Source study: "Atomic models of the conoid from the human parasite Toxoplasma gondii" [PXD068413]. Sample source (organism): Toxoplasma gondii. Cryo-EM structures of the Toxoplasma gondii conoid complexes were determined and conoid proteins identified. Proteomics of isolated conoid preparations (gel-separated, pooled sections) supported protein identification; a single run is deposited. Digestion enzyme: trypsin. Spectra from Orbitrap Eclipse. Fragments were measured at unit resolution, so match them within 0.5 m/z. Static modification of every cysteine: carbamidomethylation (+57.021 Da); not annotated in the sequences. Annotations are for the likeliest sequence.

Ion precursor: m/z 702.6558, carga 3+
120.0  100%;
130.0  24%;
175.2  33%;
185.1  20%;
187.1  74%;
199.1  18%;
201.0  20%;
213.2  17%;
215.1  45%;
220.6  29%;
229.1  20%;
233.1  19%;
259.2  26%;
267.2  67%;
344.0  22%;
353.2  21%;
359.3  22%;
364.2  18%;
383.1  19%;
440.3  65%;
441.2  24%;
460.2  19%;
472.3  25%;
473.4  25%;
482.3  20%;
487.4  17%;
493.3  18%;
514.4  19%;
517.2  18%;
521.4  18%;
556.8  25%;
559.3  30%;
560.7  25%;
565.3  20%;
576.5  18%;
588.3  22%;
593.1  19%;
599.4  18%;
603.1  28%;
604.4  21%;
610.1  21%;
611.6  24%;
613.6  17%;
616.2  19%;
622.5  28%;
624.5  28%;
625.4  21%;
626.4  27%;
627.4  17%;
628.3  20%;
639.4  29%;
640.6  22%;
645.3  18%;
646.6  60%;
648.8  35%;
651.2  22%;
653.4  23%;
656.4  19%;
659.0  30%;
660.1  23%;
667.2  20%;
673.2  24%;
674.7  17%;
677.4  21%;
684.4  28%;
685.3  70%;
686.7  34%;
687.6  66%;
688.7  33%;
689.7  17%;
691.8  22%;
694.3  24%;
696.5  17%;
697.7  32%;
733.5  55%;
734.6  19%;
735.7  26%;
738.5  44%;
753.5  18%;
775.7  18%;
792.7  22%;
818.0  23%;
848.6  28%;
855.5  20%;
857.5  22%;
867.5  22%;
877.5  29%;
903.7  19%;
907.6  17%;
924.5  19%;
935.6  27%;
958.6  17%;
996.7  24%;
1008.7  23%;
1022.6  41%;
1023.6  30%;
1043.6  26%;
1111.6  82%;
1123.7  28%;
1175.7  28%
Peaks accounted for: immonium F 120.0, y1 175.2, a2 187.1, b2 215.1, y3 359.3, y4 472.3, b4 473.4, y5 559.3, y6 646.6, b12^2+ 687.6, y7 733.5, y7 isotope 734.6, y8 848.6, y9 935.6, y10 1022.6, y10 isotope 1023.6, y11 1123.7
Top hit: DVEEFTDFTSSDSSSLLAR - 99%
Modifications: none; Molecular formula: C89H136N22O37; Monoisotopic mass: 2104.9437 Da; Error: +0.9 ppm; Intensity explained: 26%; Source protein: Uncharacterized protein (TGME49_234250, S8ETW5); Location: 1551-1569; Protein's organism: Toxoplasma gondii; Order not shown by the fragments: D1-V2, F5-F8, L17-A18